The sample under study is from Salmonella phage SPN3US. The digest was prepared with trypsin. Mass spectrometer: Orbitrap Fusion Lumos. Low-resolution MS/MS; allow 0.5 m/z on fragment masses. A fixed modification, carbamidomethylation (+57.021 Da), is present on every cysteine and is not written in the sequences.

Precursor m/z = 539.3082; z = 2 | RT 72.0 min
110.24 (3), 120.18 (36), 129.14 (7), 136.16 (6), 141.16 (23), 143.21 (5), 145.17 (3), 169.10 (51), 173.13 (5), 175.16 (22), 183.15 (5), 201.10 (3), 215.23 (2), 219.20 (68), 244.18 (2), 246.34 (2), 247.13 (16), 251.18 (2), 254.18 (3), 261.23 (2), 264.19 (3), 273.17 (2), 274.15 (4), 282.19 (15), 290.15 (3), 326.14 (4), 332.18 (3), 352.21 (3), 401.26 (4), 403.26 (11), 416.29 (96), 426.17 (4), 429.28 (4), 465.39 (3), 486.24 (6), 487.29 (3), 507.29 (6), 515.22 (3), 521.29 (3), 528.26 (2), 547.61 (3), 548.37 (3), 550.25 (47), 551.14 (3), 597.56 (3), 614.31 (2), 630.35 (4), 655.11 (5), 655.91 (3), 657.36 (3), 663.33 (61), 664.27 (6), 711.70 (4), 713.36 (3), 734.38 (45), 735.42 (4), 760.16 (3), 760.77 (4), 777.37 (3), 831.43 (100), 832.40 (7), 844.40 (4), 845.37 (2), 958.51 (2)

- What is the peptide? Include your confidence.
  FVPAIFLDR
Certainty: 0.99
Alternatives: n/a

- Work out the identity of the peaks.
  175.16,y(1)
219.20,a(2)
247.13,b(2)
273.17,y(2)-17
290.15,y(2)
326.14,b(3)-18
332.18,y(5)(2+)
403.26,y(3)
416.29,y(7)(2+)
528.26,b(5)
550.25,y(4)
551.14,y(4) 13C
657.36,b(6)-18
663.33,y(5)
664.27,y(5) 13C
734.38,y(6)
735.42,y(6) 13C
831.43,y(7)
832.40,y(7) 13C

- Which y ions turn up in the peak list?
  y1, y2, y3, y4, y5, y6 and y7.